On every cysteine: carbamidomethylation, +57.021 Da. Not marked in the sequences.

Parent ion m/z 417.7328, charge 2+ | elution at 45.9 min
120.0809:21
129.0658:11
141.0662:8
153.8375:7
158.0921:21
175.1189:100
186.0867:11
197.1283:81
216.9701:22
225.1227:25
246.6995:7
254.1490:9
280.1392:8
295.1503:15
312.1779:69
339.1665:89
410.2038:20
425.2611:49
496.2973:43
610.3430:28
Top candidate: [Gln->pyro-Glu]-QLNAIHR, confident
Elemental formula: C36H59N13O10
Explained intensity: 86%
Cleavages seen: 5 of 6
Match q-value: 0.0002
Residues whose order the peaks leave open: Q1-L2
Annotation:
| m/z | ion |
|---|---|
| 175.1189 | y1 |
| 312.1779 | y2 |
| 425.2611 | y3 |
| 496.2973 | y4 |
| 610.3430 | y5 |
| 225.1227 | b2 |
| 339.1665 | b3 |
| 410.2038 | b4 |
| 158.0921 | y1-NH3 |
| 295.1503 | y2-NH3 |
| 197.1283 | a2 |
| 186.0867 | int. NA |

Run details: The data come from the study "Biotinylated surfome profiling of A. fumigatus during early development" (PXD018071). The sample was taken from Aspergillus fumigatus CEA10. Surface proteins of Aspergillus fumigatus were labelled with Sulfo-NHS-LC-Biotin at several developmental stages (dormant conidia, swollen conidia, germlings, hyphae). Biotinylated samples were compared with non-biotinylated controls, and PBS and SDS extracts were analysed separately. Conditions of this sample: strain: CEA10; extract: SDS buffer extract. The peptides come from proteins digested with trypsin. Spectra from Q Exactive HF.